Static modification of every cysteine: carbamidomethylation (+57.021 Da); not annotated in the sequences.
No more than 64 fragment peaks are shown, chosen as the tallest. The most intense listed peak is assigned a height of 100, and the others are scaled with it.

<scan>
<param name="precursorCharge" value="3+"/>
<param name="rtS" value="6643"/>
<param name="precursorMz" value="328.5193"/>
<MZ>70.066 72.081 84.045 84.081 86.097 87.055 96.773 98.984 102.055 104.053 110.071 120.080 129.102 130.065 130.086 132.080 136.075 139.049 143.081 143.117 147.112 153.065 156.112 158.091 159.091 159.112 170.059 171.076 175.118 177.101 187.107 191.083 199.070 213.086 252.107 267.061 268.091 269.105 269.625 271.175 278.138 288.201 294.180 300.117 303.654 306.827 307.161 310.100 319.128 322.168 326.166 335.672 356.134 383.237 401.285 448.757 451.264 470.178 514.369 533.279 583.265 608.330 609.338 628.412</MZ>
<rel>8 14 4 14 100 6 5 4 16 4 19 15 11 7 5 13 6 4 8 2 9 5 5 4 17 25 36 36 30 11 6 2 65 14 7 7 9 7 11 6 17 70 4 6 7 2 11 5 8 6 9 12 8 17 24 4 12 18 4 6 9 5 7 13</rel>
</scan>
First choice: SMHNLLLR
Confidence in the match: 99%
Alternatives: none close
Modifications: none | Monoisotopic mass: 982.5382 Da | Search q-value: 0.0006 | Specificity: one end was not made by the enzyme | Residues whose order the peaks leave open: none
Assignments:
86.10 L/I immonium
288.20 y2
175.12 y1
401.29 y3
110.07 H immonium
470.18 b4
383.24 y6^2+
628.41 y5
583.27 b5
356.13 b3
271.18 y2-17
87.06 N immonium
448.76 y7^2+
514.37 y4
104.05 M immonium
158.09 y1-17
191.08 a2

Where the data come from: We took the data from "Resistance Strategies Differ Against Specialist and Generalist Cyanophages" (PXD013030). Recorded for this sample: organism: Synechococcus; treatment: cyanophage infection. Proteins were subjected to digestion with trypsin. Tandem mass spectra were obtained on Q Exactive by means of HCD fragmentation.